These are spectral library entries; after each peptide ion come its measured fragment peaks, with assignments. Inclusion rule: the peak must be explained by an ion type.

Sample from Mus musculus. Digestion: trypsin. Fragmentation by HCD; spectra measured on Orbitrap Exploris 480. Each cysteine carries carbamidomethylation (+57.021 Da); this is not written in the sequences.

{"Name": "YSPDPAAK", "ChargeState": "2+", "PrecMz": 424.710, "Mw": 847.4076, "peak_mz": [129.102, 130.086, 136.076, 147.113, 201.122, 218.150, 223.107, 233.095, 240.134, 251.102, 299.663, 381.176, 386.240, 452.212, 501.263, 598.319, 685.352], "rel": [63, 29, 100, 41, 9, 13, 41, 6, 16, 10, 11, 5, 61, 6, 7, 20, 6], "annotation": ["y1-H2O", "y1-NH3", "Y immonium", "y1", "y2-NH3", "y2", "a2", "b2-H2O", "internal-PAA", "b2", "y6++", "internal-PDPA", "y4", "internal-PDPAA", "y5", "y6", "y7"]}
Confidence: confident

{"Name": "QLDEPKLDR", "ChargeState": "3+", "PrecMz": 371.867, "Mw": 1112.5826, "peak_mz": [112.087, 129.114, 158.093, 175.119, 214.155, 224.140, 225.124, 242.150, 257.160, 266.167, 273.119, 290.147, 305.687, 314.692, 339.165, 340.151, 365.863, 370.207, 403.229, 427.721, 436.727, 468.210, 531.323, 611.353, 628.378], "rel": [8, 4, 11, 97, 8, 12, 12, 23, 5, 8, 6, 17, 4, 100, 23, 5, 13, 42, 79, 6, 25, 26, 58, 4, 56], "annotation": ["R-NH3 immonium", "R immonium", "y1-NH3", "y1", "a2", "b2-H2O", "b2-NH3", "b2", "y4-H2O++", "y4++", "y2-NH3", "y2", "y5-H2O++", "y5++", "b3-H2O", "b3-NH3", "precursor-H2O+++", "y6-H2O++", "y3", "y7-H2O++", "y7++", "b4-H2O", "y4", "y5-NH3", "y5"]}
Confidence: confident

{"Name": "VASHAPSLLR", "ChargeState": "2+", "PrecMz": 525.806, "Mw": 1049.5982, "peak_mz": [110.071, 112.087, 143.118, 157.097, 158.092, 159.077, 169.097, 171.113, 173.129, 175.119, 181.110, 183.113, 185.092, 197.104, 199.180, 201.124, 207.088, 209.104, 225.098, 227.175, 258.142, 278.124, 288.204, 296.135, 377.194, 397.237, 431.750, 438.247, 440.753, 466.241, 476.272, 568.344, 585.371, 639.384, 656.408, 793.468, 880.501, 951.540], "rel": [75, 4, 13, 3, 5, 4, 3, 13, 5, 25, 6, 3, 3, 7, 12, 4, 3, 20, 25, 4, 4, 6, 4, 18, 6, 18, 4, 7, 17, 8, 9, 7, 100, 4, 64, 12, 16, 4], "annotation": ["H immonium", "R-NH3 immonium", "a2", "internal-PS-CO", "y1-NH3", "internal-AS", "internal-AP", "b2", "internal-SL-CO", "y1", "internal-HA-CO", "internal-SL-H2O", "internal-PS", "internal-SH-CO", "internal-LL-CO", "internal-SL", "internal-SH-H2O", "internal-HA", "internal-SH", "internal-LL", "b3", "internal-ASH-H2O", "y2", "internal-ASH", "b4-H2O", "y7++", "y8-H2O++", "a5", "y8++", "b5", "y9++", "y5-NH3", "y5", "y6-NH3", "y6", "y7", "y8", "y9"]}
Confidence: confident

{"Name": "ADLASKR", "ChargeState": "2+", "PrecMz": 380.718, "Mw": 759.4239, "peak_mz": [112.086, 158.093, 159.076, 175.119, 187.071, 231.146, 278.682, 287.687, 300.156, 303.214, 336.196, 345.201, 371.709, 373.220, 390.246, 443.272, 444.259, 461.283, 557.338, 574.366, 671.384, 689.395], "rel": [3, 9, 17, 43, 19, 8, 2, 28, 9, 4, 2, 18, 13, 4, 44, 5, 6, 100, 2, 47, 2, 21], "annotation": ["R-NH3 immonium", "y1-NH3", "a2", "y1", "b2", "y4++", "y5-H2O++", "y5++", "b3", "y2", "y6-H2O++", "y6++", "precursor-H2O++", "y3-NH3", "y3", "y4-H2O", "y4-NH3", "y4", "y5-NH3", "y5", "y6-H2O", "y6"]}
Confidence: confident

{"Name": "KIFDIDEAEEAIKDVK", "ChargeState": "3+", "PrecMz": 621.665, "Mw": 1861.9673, "peak_mz": [120.081, 129.102, 130.086, 147.113, 173.092, 201.087, 201.123, 214.192, 228.170, 229.119, 235.107, 241.081, 242.185, 244.129, 245.076, 246.181, 259.091, 263.102, 312.119, 314.172, 316.113, 330.129, 343.200, 361.208, 389.255, 428.248, 487.259, 489.303, 491.211, 504.282, 557.292, 602.386, 617.367, 673.422, 680.353, 732.392, 802.472, 809.400, 811.394, 861.435, 913.495, 931.509, 1002.551, 1061.515, 1131.585, 1190.555, 1229.582, 1246.614, 1261.595], "rel": [20, 100, 14, 33, 8, 17, 9, 3, 4, 5, 11, 4, 8, 4, 7, 40, 7, 15, 5, 3, 3, 14, 5, 8, 3, 5, 3, 15, 5, 7, 6, 11, 7, 16, 3, 12, 13, 5, 6, 12, 3, 13, 9, 6, 5, 3, 3, 9, 4], "annotation": ["F immonium", "y1-H2O", "y1-NH3", "y1", "internal-EA-CO", "internal-EA", "internal-DI-CO", "a2", "y2-H2O", "internal-DI", "internal-FD-CO", "internal-EE-H2O", "b2", "b4-NH3++", "internal-DE", "y2", "internal-EE", "internal-FD", "internal-EAE-H2O", "internal-EAI", "internal-DEA", "internal-EAE", "y3-H2O", "y3", "b3", "internal-AIKD", "b4-NH3", "y4", "internal-FDID", "b4", "y10-H2O++", "y5", "b5", "y6", "y12++", "b6", "y7", "b14++", "y14++", "b7", "y8-H2O", "y8", "y9", "b9", "y10", "b10", "y11-NH3", "y11", "b11"]}
Confidence: confident